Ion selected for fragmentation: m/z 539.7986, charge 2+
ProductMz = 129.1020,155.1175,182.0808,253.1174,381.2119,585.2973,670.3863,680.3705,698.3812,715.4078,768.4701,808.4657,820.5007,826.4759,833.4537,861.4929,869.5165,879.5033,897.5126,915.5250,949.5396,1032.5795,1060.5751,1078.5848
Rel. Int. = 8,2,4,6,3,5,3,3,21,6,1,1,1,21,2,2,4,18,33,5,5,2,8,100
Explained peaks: y1 +Y at 182.08 | y2 +A at 253.12 | y3 +K at 381.21 | y7 at 820.50 | y8 +E at 949.54 | b5 at 585.30 | b6 +I at 698.38 | b7 +K at 826.48 | b8 +A at 897.51 | b6-H2O at 680.37 | b7-H2O at 808.47 | b8-H2O at 879.50 | a6 at 670.39 | a8 at 869.52 | parent at 1078.58
What it could be: {"EERAVIKAY": "99%"}
Formula: C48H79N13O15
Monoisotopic mass: 1077.5819 Da
Backbone bonds with an ion: 6 of 8
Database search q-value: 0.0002
Source protein: U11/U12 small nuclear ribonucleoprotein 35 kDa protein (SNRNP35, Q16560)
Position in protein: 101-109
Protein's organism: Homo sapiens
Observed mass: 1077.583 Da
Order not fixed by the main ion series: R3-V5

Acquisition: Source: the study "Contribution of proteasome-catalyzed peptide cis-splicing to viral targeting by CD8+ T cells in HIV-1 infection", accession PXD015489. Biological source: Homo sapiens. The study asks whether proteasome-catalyzed peptide cis-splicing generates HLA class I-bound HIV-1 epitopes on infected cells. HLA-I peptides were immunoprecipitated from HIV-1-infected and uninfected human cell lines (C8166 T cells and CD4.221 single HLA allele transfectants) and sequenced de novo by LC-MS/MS to find spliced viral peptides. The sample: strain: C8166; material: T cell line cells; treatment: HIV-1 IIIB infection; extract: HLA class I-bound peptides (W6/32 immunoprecipitation). The peptides went into the measurement without being digested by a protease. The peptides were measured on Orbitrap Fusion Lumos.